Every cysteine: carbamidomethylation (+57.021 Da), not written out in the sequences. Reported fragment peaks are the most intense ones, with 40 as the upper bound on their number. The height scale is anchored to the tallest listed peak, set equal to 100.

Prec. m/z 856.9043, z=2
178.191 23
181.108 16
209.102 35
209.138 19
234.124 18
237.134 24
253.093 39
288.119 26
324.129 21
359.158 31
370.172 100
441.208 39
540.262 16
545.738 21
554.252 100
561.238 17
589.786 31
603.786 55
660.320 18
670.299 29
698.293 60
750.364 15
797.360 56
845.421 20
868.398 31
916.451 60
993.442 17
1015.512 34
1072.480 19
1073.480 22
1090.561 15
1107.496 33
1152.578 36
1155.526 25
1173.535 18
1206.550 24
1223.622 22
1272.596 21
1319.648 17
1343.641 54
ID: ATDAMAHVAGFTVAHDV 0.99
Chemical formula: C74H113N21O24S
Intensity explained: 68%
Bonds covered: 11 of 16
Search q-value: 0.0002
Neutral mass: 1711.794 Da
Specificity: one end was not made by the enzyme
Labelled peaks:
181.108 internal-AH-CO
209.102 internal-AH
209.138 internal-HV-CO
237.134 internal-HV
253.093 internal-HD
288.119 b3
324.129 internal-AHD
359.158 b4
370.172 y3
441.208 y4
561.238 b6
670.299 a7
698.293 b7
797.360 b8
845.421 y8
868.398 b9
916.451 y9
1015.512 y10
1072.480 b11
1073.480 b11 13C
1152.578 y11
1155.526 b12-H2O
1173.535 b12
1223.622 y12
1272.596 b13
1343.641 b14

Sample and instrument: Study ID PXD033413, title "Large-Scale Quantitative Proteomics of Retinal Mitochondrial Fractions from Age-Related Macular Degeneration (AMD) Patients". The analysed material came from Homo sapiens. The sample: material: retinal pigment epithelium, organelle-enriched fraction; clinical group: early AMD (Minnesota Grading System stage 2). Proteolysis: trypsin. Instrument for these spectra: Orbitrap Fusion Lumos.